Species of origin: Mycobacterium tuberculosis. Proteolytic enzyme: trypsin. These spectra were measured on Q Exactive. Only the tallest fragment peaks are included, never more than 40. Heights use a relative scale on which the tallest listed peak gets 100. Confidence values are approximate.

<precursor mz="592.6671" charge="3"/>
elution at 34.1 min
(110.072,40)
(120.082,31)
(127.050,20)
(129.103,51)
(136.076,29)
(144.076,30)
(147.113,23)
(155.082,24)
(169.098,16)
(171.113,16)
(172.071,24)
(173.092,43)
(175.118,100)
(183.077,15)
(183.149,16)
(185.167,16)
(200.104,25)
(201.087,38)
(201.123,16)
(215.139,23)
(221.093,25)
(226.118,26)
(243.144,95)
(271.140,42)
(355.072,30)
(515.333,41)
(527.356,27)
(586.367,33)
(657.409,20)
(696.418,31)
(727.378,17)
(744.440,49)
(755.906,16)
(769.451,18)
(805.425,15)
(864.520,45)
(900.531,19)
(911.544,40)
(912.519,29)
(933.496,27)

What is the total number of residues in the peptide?
The peptide has 19 residues.

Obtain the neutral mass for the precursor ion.
Neutral mass = 3 × (m/z − 1.00728) = 1774.979 Da.

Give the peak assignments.
110.072 (Imm-H) | 171.113 (b2) | 175.118 (y1) | 200.104 (int. AAG) | 271.140 (int. QAA) | 515.333 (y5) | 586.367 (y6) | 657.409 (y7) | 744.440 (y8) | 900.531 (y10) | 933.496 (b10)

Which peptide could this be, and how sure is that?
AVQHGLQAAGVSAAGLAVR 99%

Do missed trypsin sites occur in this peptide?
No missed cleavages.

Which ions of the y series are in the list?
y1, y5, y6, y7, y8 and y10.

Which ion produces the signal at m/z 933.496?
The m/z 933.496 peak is b10, meaning the first 10 residues (AVQHGLQAAG), charge 1+.